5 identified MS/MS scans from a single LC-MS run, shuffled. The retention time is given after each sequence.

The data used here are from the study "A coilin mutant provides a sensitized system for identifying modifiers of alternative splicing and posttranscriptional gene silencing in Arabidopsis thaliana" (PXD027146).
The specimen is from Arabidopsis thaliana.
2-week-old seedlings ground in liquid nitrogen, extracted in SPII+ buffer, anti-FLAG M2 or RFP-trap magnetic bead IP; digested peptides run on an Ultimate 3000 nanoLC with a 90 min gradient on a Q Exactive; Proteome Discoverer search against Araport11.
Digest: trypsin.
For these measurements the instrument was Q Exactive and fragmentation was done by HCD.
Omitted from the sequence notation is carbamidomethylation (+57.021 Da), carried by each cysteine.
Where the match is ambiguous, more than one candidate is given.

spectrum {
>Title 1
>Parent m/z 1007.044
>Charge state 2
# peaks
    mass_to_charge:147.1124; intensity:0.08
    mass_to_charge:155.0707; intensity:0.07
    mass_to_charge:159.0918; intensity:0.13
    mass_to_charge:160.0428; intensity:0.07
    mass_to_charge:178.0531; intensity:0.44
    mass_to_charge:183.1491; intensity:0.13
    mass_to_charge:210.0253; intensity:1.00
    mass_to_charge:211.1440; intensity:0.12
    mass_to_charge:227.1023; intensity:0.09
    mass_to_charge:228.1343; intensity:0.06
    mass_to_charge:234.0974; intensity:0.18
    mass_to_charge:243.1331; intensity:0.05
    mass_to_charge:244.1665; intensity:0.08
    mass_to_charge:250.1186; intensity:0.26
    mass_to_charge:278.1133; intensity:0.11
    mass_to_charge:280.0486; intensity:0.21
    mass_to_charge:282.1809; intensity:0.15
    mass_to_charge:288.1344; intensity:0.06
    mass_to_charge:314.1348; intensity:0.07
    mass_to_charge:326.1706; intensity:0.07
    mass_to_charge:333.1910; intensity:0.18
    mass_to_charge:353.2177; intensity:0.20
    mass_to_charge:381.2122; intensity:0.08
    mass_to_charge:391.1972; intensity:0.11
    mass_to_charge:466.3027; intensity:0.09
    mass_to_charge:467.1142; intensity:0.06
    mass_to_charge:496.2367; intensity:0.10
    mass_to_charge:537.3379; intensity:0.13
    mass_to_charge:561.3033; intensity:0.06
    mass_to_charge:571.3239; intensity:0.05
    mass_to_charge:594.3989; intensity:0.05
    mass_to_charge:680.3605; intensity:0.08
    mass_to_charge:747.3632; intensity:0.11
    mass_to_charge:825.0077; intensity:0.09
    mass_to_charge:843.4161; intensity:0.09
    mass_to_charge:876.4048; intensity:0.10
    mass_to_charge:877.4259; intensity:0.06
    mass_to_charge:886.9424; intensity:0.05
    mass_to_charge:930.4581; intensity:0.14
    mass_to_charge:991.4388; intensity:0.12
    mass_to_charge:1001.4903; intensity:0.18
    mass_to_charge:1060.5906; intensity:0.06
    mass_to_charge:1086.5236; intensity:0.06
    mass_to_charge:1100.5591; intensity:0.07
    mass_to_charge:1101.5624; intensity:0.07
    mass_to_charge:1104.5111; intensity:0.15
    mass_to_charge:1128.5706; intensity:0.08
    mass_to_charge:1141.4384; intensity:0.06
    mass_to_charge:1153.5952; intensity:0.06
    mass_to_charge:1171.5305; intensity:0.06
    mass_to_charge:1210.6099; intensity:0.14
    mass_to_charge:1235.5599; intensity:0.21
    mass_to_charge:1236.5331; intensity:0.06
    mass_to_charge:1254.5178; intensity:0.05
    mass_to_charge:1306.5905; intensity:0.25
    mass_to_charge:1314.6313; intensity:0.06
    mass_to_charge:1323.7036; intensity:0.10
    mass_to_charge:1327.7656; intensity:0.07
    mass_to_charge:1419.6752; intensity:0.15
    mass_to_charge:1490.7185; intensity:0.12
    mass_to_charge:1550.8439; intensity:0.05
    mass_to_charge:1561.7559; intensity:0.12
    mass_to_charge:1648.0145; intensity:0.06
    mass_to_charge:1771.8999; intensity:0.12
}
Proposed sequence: IKPLAALAMIDEGELDWK, probability 99%
Assignments: [(1306.5905, "y11"), (1235.5599, "y10"), (353.2177, "int. PLAA"), (333.1910, "y2"), (1419.6752, "y12"), (282.1809, "int. PLA"), (1104.5111, "y9"), (537.3379, "int. PLAALA"), (159.0918, "imm. W"), (1771.8999, "y16"), (1561.7559, "y14"), (1490.7185, "y13"), (991.4388, "y8"), (747.3632, "y6"), (876.4048, "y7"), (466.3027, "int. PLAAL"), (147.1124, "y1"), (561.3033, "y4"), (1086.5236, "y9-18"), (594.3989, "b6")]
RT: 70.8 min

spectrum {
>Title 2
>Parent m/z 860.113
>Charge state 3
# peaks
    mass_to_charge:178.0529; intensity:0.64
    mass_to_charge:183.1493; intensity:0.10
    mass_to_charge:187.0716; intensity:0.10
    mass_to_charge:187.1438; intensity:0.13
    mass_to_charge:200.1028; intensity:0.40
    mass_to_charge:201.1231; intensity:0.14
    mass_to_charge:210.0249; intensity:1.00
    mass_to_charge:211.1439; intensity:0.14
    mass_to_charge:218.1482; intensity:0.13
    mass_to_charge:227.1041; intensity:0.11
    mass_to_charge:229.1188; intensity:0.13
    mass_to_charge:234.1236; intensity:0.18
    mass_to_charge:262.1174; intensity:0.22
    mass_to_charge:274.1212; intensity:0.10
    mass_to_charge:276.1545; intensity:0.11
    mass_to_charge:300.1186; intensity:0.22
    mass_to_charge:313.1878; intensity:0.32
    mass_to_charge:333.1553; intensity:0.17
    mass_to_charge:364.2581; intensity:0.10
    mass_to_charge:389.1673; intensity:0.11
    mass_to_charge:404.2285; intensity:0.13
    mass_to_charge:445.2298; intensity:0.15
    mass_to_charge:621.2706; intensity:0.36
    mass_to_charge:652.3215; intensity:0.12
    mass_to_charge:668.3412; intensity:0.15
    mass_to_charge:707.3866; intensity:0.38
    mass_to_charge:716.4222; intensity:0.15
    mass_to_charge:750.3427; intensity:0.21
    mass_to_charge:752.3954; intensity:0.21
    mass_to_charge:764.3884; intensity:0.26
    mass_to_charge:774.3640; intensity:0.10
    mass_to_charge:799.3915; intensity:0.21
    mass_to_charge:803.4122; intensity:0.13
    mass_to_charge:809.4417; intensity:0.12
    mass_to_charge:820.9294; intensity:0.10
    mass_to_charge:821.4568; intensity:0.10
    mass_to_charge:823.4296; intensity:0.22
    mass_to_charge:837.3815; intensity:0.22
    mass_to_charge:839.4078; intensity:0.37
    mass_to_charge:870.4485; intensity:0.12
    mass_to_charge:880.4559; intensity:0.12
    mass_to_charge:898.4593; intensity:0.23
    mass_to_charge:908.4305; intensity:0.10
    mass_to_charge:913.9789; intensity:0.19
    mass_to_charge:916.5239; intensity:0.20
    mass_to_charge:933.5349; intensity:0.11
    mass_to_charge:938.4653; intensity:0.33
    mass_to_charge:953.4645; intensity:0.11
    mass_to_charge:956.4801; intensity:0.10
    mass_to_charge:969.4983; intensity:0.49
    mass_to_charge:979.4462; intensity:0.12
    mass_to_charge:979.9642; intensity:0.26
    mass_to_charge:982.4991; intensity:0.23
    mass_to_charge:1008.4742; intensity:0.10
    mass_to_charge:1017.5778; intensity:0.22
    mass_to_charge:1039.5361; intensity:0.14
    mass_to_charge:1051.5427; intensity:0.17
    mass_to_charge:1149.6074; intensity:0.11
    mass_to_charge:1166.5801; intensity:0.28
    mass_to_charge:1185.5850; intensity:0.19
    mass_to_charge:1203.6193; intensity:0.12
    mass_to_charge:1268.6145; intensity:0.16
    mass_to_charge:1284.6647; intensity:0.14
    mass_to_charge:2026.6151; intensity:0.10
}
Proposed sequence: ATTDLLHAGFTGVKDIVGGYSAWAK, probability 99%
Assignments: [(839.4078, "y8"), (938.4653, "y9"), (1166.5801, "y11"), (764.3884, "b15(2+)"), (982.4991, "y19(2+)"), (823.4296, "b8"), (752.3954, "b7"), (913.9789, "y18(2+)"), (1185.5850, "b12"), (1051.5427, "y10"), (201.1231, "y2-17"), (1284.6647, "b13"), (404.2285, "y3"), (218.1482, "y2"), (1203.6193, "y23(2+)"), (880.4559, "b9"), (389.1673, "b4"), (820.9294, "b16(2+)")]
RT: 69.3 min

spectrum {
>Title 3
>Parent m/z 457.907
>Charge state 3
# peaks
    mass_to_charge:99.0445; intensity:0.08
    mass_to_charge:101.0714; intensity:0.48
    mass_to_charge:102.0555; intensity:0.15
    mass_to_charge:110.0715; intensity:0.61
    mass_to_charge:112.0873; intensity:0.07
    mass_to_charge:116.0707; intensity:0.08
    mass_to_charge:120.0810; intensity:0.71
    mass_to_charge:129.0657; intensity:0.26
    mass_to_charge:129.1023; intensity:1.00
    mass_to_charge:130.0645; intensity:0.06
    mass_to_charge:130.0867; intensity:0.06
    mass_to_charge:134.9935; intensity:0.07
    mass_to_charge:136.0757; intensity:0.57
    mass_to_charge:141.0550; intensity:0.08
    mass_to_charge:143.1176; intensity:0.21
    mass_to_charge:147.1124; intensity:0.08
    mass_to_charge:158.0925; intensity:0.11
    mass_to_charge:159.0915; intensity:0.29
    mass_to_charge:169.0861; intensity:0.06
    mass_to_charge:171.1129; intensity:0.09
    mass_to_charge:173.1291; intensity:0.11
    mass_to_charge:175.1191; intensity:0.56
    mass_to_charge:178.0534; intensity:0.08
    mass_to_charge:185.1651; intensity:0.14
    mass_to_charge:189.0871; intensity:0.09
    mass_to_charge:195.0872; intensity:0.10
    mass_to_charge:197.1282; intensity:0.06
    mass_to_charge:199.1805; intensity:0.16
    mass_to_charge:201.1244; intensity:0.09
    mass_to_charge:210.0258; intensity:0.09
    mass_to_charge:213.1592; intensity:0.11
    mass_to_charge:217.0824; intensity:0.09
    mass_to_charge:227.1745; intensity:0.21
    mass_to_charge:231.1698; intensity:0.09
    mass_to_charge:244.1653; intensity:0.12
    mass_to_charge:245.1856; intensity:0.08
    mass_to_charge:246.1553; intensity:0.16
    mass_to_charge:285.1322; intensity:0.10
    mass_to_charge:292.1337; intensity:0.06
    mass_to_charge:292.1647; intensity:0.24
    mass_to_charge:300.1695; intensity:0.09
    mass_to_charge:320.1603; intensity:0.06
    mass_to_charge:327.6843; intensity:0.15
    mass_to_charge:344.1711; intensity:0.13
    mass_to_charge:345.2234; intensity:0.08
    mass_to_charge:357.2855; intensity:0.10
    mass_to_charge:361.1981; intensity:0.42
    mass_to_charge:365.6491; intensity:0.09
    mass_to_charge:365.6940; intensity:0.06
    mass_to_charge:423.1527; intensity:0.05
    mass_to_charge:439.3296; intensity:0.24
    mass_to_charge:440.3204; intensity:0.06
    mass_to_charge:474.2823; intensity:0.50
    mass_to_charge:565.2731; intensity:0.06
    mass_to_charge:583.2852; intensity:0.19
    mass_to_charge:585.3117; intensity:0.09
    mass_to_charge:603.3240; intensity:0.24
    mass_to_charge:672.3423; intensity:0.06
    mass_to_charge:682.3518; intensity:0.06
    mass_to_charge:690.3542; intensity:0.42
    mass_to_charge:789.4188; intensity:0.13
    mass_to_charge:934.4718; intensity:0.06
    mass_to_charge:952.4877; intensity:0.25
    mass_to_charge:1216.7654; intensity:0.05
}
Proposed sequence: GAYKYVSELWR, probability 99%
Assignments: [(136.0757, "imm. Y"), (175.1191, "y1"), (474.2823, "y3"), (101.0714, "a2"), (361.1981, "y2"), (690.3542, "y5"), (159.0915, "imm. W"), (129.0657, "b2"), (952.4877, "y7"), (603.3240, "y4"), (292.1647, "int. YK"), (583.2852, "b5"), (102.0555, "imm. E"), (344.1711, "y2-17"), (789.4188, "y6"), (158.0925, "y1-17"), (217.0824, "int. SE"), (585.3117, "y4-18"), (189.0871, "int. SE-28"), (300.1695, "int. LW"), (112.0873, "imm. R-17"), (672.3423, "y5-18"), (682.3518, "b6"), (934.4718, "y7-18"), (565.2731, "b5-18"), (292.1337, "b3")]
RT: 46.9 min

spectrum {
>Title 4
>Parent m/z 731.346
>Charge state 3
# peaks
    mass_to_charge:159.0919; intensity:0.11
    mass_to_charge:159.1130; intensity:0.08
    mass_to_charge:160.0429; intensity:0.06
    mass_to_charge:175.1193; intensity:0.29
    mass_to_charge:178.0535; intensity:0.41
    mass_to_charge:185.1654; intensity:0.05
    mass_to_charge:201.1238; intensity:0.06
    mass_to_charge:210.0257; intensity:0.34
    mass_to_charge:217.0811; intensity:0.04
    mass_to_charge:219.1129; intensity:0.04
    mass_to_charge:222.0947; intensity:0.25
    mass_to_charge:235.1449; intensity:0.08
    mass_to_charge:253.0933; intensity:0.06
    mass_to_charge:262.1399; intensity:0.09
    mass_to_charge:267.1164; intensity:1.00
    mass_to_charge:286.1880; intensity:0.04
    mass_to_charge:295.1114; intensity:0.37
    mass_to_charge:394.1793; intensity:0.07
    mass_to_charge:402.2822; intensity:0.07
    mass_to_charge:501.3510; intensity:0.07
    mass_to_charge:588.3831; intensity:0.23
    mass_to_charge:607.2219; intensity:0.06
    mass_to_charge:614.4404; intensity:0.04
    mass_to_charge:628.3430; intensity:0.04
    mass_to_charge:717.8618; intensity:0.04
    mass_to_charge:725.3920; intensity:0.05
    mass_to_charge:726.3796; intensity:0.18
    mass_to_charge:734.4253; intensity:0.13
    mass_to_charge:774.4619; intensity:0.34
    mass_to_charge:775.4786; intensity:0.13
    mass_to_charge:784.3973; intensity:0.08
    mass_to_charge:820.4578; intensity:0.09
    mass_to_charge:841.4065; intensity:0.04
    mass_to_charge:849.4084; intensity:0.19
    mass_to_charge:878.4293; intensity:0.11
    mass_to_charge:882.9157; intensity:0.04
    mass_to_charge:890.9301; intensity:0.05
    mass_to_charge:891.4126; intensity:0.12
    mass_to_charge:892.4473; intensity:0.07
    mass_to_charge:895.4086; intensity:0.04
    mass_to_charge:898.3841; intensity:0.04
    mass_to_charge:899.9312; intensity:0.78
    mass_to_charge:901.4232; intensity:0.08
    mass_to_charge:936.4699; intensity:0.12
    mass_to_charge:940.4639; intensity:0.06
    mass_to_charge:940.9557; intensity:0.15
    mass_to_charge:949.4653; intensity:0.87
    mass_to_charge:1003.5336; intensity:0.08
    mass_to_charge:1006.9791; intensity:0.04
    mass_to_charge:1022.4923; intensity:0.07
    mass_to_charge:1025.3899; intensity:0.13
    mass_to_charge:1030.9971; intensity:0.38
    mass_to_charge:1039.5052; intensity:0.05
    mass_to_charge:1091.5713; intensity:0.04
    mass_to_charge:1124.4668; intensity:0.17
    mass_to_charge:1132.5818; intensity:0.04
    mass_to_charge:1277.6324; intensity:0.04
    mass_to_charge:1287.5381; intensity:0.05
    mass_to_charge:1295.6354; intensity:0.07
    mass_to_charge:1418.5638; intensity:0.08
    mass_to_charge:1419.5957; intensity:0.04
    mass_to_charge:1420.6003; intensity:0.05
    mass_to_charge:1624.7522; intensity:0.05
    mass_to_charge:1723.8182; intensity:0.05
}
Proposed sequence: MYVTMDRYENDWSVVKR, probability 99%
Assignments: [(267.1164, "a2"), (949.4653, "y15(2+)"), (899.9312, "y14(2+)"), (1030.9971, "y16(2+)"), (295.1114, "b2"), (774.4619, "y6"), (175.1193, "y1"), (588.3831, "y5"), (849.4084, "y13(2+)"), (726.3796, "y11(2+)"), (940.9557, "y15-17(2+)"), (891.4126, "y14-17(2+)"), (159.0919, "imm. W"), (1003.5336, "y8"), (1418.5638, "b11"), (394.1793, "b3"), (501.3510, "y4"), (1022.4923, "y16-17(2+)"), (402.2822, "y3"), (1295.6354, "y10"), (201.1238, "int. VT"), (940.4639, "y15-18(2+)"), (890.9301, "y14-18(2+)"), (717.8618, "y11-17(2+)"), (1277.6324, "y10-18"), (286.1880, "y2-17"), (1132.5818, "y9")]
RT: 46.8 min

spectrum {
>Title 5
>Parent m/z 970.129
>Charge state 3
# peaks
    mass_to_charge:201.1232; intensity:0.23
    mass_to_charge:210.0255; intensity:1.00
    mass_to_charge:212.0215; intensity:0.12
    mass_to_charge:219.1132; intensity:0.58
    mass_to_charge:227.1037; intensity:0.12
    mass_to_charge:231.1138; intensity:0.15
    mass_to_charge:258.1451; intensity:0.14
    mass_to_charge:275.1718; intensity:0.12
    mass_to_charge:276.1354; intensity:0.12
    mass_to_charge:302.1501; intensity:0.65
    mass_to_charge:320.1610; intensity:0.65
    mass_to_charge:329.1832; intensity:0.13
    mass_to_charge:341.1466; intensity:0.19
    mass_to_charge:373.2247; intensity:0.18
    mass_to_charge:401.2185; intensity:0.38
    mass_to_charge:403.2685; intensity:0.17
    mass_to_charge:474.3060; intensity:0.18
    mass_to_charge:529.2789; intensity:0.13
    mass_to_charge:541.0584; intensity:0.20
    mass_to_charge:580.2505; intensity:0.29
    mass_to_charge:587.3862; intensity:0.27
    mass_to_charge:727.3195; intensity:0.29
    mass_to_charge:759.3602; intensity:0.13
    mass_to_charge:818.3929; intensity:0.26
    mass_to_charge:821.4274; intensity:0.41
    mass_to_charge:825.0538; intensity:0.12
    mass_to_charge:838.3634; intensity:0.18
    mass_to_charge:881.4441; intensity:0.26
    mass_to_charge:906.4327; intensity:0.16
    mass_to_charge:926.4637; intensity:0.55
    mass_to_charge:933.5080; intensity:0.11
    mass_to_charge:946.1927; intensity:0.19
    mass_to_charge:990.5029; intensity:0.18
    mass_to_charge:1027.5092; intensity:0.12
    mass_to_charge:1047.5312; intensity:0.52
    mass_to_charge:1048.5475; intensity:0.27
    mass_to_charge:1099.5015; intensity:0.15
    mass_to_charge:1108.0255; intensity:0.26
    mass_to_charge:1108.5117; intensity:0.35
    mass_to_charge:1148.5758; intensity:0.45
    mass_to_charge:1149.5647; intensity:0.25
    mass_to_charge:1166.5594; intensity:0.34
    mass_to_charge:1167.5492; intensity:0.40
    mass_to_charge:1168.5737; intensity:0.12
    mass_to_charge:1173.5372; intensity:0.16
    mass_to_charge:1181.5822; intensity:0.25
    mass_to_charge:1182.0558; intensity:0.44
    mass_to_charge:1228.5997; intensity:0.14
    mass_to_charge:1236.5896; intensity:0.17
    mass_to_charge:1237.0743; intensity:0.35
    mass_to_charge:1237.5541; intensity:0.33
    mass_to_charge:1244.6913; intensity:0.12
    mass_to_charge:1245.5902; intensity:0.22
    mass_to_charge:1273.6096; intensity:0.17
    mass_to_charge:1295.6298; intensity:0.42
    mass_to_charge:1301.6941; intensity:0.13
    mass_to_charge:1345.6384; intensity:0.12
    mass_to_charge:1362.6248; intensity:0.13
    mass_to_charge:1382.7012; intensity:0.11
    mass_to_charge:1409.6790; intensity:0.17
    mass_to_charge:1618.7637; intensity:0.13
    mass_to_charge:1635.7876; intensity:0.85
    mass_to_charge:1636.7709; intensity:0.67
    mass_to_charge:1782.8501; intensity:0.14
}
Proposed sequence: AFTVQFGSCKFPENFTGCQDLAKQK, probability 99%
Assignments: [(1635.7876, "y14"), (320.1610, "b3"), (302.1501, "b3-18"), (219.1132, "b2"), (1047.5312, "y9"), (1148.5758, "y10"), (1295.6298, "y11"), (401.2185, "b4-18"), (1108.5117, "b10-18"), (1237.0743, "y21-17(2+)"), (587.3862, "y5"), (1108.0255, "y19(2+)"), (818.3929, "y14(2+)"), (201.1232, "int. TV"), (1245.5902, "y21(2+)"), (341.1466, "int. PEN"), (373.2247, "int. KFP"), (990.5029, "y8"), (474.3060, "y4"), (1273.6096, "b11"), (1409.6790, "y12"), (403.2685, "y3"), (1236.5896, "y21-18(2+)"), (1099.5015, "y19-17(2+)"), (1782.8501, "y15"), (258.1451, "y2-17"), (329.1832, "int. TVQ"), (529.2789, "b5-18"), (1618.7637, "y14-17"), (1345.6384, "y23(2+)"), (276.1354, "int. QF"), (227.1037, "int. PE"), (275.1718, "y2")]
RT: 53.4 min